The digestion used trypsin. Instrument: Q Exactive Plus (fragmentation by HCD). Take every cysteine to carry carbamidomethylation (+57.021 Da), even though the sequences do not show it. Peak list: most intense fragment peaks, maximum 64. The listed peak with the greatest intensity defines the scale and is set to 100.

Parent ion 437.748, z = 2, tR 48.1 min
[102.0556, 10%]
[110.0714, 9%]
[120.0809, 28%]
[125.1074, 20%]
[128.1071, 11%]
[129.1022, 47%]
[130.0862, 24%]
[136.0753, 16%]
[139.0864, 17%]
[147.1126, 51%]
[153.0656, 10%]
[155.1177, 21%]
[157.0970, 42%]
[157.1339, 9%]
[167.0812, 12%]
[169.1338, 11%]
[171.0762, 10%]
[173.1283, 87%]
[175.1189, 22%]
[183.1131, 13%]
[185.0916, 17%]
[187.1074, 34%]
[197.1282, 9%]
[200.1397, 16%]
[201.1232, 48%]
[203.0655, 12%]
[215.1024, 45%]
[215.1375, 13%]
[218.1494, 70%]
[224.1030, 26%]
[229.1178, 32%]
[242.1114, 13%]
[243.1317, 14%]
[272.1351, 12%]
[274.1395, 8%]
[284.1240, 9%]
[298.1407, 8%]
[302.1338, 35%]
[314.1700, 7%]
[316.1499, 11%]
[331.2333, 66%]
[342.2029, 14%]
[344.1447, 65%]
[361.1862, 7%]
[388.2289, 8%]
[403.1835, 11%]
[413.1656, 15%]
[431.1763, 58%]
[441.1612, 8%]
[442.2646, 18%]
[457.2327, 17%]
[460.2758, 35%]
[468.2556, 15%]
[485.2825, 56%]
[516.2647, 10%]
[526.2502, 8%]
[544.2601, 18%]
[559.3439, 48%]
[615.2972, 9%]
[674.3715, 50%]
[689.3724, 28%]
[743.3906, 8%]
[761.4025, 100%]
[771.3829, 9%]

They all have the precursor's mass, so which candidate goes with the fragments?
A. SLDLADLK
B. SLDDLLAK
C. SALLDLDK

Result: B, SLDDLLAK.

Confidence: high
What each peak is: a2 (173.1283) | y2 (218.1494) | y3 (331.2333) | int LDD (344.1447) | b4 (431.1763) | y1 (147.1126) | y6 (674.3715) | y5 (559.3439) | b2 (201.1232) | y1-H2O (129.1022) | y1-NH3 (130.0862) | b5 (544.2601) | y2-H2O (200.1397) | b4-H2O (413.1656) | int DLL (342.2029) | b2-H2O (183.1131) | b3 (316.1499) | a4 (403.1835) | a5 (516.2647) | b3-H2O (298.1407) | b5-H2O (526.2502)